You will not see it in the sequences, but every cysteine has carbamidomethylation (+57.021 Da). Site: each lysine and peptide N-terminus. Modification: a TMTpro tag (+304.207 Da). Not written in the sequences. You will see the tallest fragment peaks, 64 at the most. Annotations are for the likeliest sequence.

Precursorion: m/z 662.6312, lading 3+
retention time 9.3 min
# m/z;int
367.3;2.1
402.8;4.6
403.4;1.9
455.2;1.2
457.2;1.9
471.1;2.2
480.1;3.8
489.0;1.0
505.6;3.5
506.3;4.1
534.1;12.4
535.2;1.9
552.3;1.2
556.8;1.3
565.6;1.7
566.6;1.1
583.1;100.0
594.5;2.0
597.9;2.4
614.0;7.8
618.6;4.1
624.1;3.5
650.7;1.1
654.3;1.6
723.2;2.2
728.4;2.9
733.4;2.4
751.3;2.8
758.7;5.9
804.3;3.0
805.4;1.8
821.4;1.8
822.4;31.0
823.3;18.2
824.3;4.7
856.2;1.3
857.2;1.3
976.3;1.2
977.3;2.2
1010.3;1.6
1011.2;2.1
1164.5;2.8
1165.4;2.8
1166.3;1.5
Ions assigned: y3 at 471.1 | y10^2 at 505.6 | y12 at 1164.5 | y12^2 at 583.1 | b4 at 751.3 | b5 at 822.4 | b5-H2O at 804.3 | y11^2 or y12-H3PO4^2 at 534.1 | b5-H2O iso1 at 805.4 | b5 iso1 at 823.3
Ranked matches:
  TEESAPGPGGADAAS(+79.97)ER [99%]
Modified residues: phosphorylation on S15
Formula: C71[13C]7H126N21[15N]2O35P
Precursor error: +0.9 ppm
Intensity explained: 68%
Bond coverage: 4 of 16
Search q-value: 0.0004
Protein match: Multidrug and toxin extrusion protein 1 (Slc47a1, Q8K0H1)
Location: 4-20
Neutral mass: 1984.872 Da
Stretches of unproven order: T1-S4, P6-G7, P8-A14, S15-R17

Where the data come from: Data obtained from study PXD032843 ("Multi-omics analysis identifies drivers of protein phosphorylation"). Sample organism: Mus musculus. Sample details: strain: Collaborative Cross strains (mixed in multiplex); material: kidney; treatment: fasted 6 hours; extract: Fe-NTA phosphopeptide enrichment; multiplexed samples: male and female mice of 58 Collaborative Cross strains plus pooled reference. Digestion: trypsin. Method used for fragmentation: CID. The fragment scans are low resolution (about ±0.5 m/z).